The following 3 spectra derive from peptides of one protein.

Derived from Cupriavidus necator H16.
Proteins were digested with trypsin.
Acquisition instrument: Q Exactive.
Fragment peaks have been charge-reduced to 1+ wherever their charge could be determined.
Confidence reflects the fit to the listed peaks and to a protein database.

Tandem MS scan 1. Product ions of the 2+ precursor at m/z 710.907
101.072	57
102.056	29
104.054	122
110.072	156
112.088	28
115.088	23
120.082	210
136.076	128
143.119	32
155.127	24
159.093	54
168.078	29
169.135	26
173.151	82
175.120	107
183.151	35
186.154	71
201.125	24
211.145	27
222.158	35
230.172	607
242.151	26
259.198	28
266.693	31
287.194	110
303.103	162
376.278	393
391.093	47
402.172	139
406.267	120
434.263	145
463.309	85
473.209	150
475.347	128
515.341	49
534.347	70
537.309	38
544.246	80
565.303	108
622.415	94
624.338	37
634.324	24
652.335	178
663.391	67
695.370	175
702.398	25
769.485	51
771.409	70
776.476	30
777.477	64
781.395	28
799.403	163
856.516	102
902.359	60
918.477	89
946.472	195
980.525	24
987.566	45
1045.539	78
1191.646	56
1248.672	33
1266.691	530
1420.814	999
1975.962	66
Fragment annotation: {"104.054": "imm. M", "120.082": "imm. F", "230.172": "intact tag", "259.198": "a1", "287.194": "b1", "376.278": "y1", "406.267": "a2", "434.263": "b2", "475.347": "y2", "537.309": "a3", "565.303": "b3", "622.415": "y3", "624.338": "a4", "634.324": "b4-18", "652.335": "b4", "702.398": "prec-17^2", "769.485": "y4", "771.409": "a5", "781.395": "b5-18", "799.403": "b5", "856.516": "y5", "918.477": "a6", "946.472": "b6", "987.566": "y6", "1045.539": "b7", "1420.814": "prec"}
Sequences that fit:
#1 [+229.1629]-GFMSFFVK[+229.1629], 99%

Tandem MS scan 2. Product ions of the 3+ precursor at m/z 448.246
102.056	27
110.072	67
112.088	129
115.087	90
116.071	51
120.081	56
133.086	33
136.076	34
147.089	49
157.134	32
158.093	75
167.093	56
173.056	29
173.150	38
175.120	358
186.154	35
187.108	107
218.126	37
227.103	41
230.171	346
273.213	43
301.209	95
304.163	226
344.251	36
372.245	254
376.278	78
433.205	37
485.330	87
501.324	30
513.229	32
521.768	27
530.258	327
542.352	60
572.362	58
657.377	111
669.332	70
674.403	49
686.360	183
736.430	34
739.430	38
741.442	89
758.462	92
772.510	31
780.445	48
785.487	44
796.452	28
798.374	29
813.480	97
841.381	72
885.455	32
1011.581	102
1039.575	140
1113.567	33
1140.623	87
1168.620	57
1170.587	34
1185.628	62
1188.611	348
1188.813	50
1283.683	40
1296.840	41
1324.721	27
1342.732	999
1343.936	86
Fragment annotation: {"102.056": "imm. E", "112.088": "imm. R-17", "158.093": "y1-17", "175.120": "y1", "230.171": "intact tag", "273.213": "a1", "301.209": "b1", "304.163": "y2", "344.251": "a2", "372.245": "b2", "433.205": "y3", "485.330": "b3", "513.229": "y4-17", "521.768": "y9^2", "530.258": "y4", "542.352": "b4", "657.377": "b5", "669.332": "y5-17", "686.360": "y5", "785.487": "a6", "796.452": "b6-17", "813.480": "b6", "841.381": "y7-17", "1011.581": "a8", "1039.575": "b8", "1140.623": "a9", "1168.620": "b9", "1342.732": "prec"}
Sequences that fit:
#1 [+229.1629]-AALGDRPEER, 99%

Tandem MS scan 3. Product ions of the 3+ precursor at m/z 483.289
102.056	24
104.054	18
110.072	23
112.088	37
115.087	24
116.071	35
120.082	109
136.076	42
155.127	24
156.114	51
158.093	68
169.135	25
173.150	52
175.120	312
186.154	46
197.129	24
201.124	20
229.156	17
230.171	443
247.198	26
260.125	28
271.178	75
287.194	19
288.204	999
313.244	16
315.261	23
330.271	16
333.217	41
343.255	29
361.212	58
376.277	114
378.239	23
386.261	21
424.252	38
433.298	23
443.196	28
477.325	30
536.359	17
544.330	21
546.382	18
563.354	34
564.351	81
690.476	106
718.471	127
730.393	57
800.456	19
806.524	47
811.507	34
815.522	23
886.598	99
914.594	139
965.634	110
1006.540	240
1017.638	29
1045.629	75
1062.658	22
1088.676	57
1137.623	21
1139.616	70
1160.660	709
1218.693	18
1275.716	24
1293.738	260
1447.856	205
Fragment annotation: {"104.054": "imm. M", "112.088": "imm. R-17", "158.093": "y1-17", "169.135": "internal-PV-28", "175.120": "y1", "197.129": "internal-PV", "230.171": "intact tag", "271.178": "y2-17", "288.204": "y2", "333.217": "a1", "361.212": "b1", "443.196": "internal-PVMD", "544.330": "y7^2", "690.476": "a2", "718.471": "b2", "730.393": "y6", "815.522": "b3", "886.598": "a4", "914.594": "b4", "1017.638": "a5", "1045.629": "b5", "1160.660": "b6", "1447.856": "prec"}
Sequences that fit:
#1 [+229.1629]-MK[+229.1629]PVMDLR, 99%

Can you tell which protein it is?
Dihydrolipoyllysine-residue succinyltransferase component of 2-oxoglutarate dehydrogenase complex (sucB, P52993).

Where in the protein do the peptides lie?
AALGDRPEER (180-189), MKPVMDLR (221-228), GFMSFFVK (244-251).

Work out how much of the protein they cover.
26 out of 416 residues (6%).